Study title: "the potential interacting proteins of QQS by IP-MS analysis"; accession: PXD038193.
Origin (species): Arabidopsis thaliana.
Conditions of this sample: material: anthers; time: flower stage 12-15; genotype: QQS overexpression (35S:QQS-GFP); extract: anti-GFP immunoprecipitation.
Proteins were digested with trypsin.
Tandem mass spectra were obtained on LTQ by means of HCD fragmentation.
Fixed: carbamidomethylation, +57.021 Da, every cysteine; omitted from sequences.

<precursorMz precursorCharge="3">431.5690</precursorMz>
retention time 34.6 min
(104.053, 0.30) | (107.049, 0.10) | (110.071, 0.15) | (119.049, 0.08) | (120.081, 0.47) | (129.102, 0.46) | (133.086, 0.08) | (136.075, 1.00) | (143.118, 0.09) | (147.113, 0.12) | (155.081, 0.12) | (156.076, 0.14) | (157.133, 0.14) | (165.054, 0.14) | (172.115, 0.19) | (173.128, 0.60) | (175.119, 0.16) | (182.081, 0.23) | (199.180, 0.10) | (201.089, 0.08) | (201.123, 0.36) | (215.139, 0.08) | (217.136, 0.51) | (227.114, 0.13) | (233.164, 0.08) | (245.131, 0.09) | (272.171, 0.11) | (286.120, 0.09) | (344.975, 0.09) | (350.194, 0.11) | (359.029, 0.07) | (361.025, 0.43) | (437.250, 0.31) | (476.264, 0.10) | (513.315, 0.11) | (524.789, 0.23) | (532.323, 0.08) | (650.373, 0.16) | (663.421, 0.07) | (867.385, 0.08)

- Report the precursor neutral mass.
  With 1.00728 as the proton mass, (m/z − 1.00728) × 3 = 1291.685 Da.

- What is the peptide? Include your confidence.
  MLPGMLHQIPR [firm]

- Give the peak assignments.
  175.119: y1, 272.171: y2, 513.315: y4, 650.373: y5, 476.264: y8(2+), 524.789: y9(2+), 350.194: y9(3+), 245.131: b2, 217.136: a2, 286.120: int. PGM, 104.053: imm M, 110.071: imm H